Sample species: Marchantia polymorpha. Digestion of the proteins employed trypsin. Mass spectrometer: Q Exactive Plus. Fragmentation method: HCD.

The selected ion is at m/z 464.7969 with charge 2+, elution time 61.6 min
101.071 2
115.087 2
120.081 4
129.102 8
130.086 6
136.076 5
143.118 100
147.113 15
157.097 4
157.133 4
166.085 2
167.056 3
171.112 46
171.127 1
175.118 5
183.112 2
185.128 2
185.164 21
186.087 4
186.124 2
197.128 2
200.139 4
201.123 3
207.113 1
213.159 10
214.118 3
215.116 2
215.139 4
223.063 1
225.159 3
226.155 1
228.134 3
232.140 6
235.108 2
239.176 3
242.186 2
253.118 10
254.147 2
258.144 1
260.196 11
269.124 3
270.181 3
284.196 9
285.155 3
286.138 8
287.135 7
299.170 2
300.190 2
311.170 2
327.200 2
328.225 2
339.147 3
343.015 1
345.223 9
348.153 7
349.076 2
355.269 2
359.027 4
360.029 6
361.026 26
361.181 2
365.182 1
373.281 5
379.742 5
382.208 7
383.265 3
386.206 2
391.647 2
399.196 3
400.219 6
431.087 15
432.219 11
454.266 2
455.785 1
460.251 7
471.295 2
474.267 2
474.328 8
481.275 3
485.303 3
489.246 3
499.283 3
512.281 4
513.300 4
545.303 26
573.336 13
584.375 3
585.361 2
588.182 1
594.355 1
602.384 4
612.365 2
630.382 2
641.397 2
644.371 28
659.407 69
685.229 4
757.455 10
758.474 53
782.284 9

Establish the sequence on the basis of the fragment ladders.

A neutral mass of 927.579 Da follows from the precursor at m/z 464.7969 with charge 2+.

The y series goes from the C-terminus, and its starting value is water plus a proton (19.018):
y1 147.113: +128.095 = K
y2 260.196: +113.083 = L/I
y3 373.281: +113.085 = L/I
y4 474.328: +101.047 = T
y5 602.384: +128.056 = Q
y6 659.407: +57.023 = G
y7 758.474: +99.067 = V
What remains between the final y ion and the whole peptide (MH+)? 170.11 = a gap, perhaps A + V, or G + L/I

b series, N-terminal residue first, counted from a proton (1.007):
b2 171.112: +170.105 = a gap, perhaps A + V, or G + L/I
b3 270.181: +99.069 = V
b4 327.200: +57.019 = G

Combined: [170.105]VGQTLLK. These steps give only the mass of each gap. Mass does not tell L from I, so L stands for either.

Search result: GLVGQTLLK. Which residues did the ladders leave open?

170.105: GL, 170.106 by calculation
Calculated mass 927.575 Da; observed 927.579 Da.

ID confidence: near certain, 99%
Fragment annotation:
101.071 → immonium Q
129.102 → y1-H2O
130.086 → y1-NH3
143.118 → a2
147.113 → y1
157.097 → int. VG
171.112 → b2
185.164 → int. LV-CO
186.087 → int. GQ
197.128 → int. TL-H2O
213.159 → int. LV
215.139 → int. TL
242.186 → a3
260.196 → y2
269.124 → int. GQT-H2O
270.181 → b3
285.155 → int. VGQ
287.135 → int. GQT
327.200 → b4
328.225 → int. TLL
355.269 → y3-H2O
373.281 → y3
379.742 → y7^2
400.219 → int. GQTL
455.785 → precursor-H2O^2
474.328 → y4
584.375 → y5-H2O
585.361 → y5-NH3
602.384 → y5
641.397 → y6-H2O
659.407 → y6
758.474 → y7
Probable co-eluting peptide: GDLAIDIGR, charge 2, m/z 465.26; its peaks: y1 175.118, y2 232.140, b3 286.138, y3 345.223, y4 460.251, y5 573.336, y6 644.371, y7 757.455